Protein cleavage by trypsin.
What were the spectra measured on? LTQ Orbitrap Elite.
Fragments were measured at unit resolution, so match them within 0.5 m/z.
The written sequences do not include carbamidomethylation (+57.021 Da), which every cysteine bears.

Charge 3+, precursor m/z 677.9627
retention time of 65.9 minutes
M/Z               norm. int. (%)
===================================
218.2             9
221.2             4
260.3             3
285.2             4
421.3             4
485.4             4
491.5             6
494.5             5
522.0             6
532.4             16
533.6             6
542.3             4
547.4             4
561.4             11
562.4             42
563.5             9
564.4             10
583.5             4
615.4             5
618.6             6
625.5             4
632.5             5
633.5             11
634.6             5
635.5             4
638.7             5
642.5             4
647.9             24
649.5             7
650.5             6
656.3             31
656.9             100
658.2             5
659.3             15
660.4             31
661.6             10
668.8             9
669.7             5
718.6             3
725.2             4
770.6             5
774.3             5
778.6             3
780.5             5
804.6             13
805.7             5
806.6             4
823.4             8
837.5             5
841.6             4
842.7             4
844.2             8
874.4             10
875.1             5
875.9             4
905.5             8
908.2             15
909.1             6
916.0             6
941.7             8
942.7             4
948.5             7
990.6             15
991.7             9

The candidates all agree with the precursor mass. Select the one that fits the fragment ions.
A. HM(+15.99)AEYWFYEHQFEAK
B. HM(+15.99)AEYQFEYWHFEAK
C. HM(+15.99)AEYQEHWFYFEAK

C = HM(+15.99)AEYQEHWFYFEAK. Matched b and y ion counts: 9 for A, 8 for B and 14 for C.

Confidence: almost certain
Marked peaks: 990.6 is y(7); 908.2 is b(13)(2+); 804.6 is y(6); 564.4 is y(8)(2+); 874.4 is y(13)(2+); 218.2 is y(2); 991.7 is y(7) isotope; 905.5 is b(7); 522.0 is b(8)(2+); 494.5 is y(4); 805.7 is y(6) isotope; 285.2 is b(2)